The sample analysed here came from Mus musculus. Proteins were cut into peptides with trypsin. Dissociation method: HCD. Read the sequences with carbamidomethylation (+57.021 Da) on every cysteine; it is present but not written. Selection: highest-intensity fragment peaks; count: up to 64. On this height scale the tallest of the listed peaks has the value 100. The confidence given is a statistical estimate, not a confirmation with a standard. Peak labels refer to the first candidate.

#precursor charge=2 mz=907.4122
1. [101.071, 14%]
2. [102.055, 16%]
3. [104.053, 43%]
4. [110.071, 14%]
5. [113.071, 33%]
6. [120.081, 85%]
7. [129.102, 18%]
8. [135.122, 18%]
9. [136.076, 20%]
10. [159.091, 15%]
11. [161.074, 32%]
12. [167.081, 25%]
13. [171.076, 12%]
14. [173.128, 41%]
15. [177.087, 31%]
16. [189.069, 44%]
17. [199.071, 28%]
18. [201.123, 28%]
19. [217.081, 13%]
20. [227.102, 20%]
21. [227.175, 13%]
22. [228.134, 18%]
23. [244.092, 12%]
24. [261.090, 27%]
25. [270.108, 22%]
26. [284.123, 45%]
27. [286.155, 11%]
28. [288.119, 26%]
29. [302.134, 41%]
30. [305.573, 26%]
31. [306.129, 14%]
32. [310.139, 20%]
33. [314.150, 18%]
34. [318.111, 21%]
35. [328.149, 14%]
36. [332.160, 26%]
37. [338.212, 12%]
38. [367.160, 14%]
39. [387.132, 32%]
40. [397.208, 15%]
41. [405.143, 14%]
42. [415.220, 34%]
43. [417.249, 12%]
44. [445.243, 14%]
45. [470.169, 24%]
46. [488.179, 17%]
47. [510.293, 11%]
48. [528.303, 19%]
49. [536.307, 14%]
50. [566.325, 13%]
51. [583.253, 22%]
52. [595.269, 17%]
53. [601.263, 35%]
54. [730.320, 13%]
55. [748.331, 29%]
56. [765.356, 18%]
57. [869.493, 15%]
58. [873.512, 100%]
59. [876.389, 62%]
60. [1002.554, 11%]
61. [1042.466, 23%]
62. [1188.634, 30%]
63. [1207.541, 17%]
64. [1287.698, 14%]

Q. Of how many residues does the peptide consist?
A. Length: 16 residues.

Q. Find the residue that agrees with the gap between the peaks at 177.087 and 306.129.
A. The residue mass of glutamate (E) is 129.043, which matches the gap of 129.042.

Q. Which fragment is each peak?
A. 177.087: y2, 306.129: y3, 387.132: b3, 488.179: b4, 601.263: b5, 748.331: b6, 876.389: b7, 1207.541: b10, 288.119: y3-H2O, 470.169: b4-H2O, 583.253: b5-H2O, 730.320: b6-H2O, 1042.466: b9-H2O, 310.139: internal-PET-H2O, 314.150: internal-PSF-H2O, 318.111: internal-GME, 328.149: internal-PET, 332.160: internal-PSF, 405.143: internal-GMES, 445.243: internal-PSFI, 101.071: immonium Q, 102.055: immonium E, 104.053: immonium M, 120.081: immonium F

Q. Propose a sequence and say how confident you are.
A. CPETLFQPSFIGMESA
ID confidence: 99%

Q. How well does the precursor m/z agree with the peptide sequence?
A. The m/z calculates to 907.4104, so the error is +2.0 ppm.

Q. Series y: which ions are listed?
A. y2 and y3.